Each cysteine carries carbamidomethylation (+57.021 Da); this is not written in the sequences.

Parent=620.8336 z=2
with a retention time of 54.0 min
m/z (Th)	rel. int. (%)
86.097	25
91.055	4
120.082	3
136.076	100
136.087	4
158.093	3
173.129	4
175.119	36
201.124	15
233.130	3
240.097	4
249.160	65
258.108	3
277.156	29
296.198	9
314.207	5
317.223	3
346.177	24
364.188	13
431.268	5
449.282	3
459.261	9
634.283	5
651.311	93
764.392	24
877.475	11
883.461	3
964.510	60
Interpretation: YLSLLPYTDR - almost certain
Modifications: none
Elemental formula: C58H89N13O17
Monoisotopic mass: 1239.6499 Da
Mass error: +2.2 ppm
Share of listed intensity explained: 94%
Fragment annotation:
86.097	imm(L/I)
136.076	imm(Y)
158.093	y1-NH3
173.129	internal-LS-CO
175.119	y1
201.124	internal-LS
249.160	a2
277.156	b2
296.198	internal-LSL-H2O
314.207	internal-LSL
346.177	b3-H2O
364.188	b3
459.261	b4-H2O
634.283	y5-NH3
651.311	y5
764.392	y6
877.475	y7
964.510	y8

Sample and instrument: Protein digestion was performed with trypsin. The peptide ions were fragmented by HCD.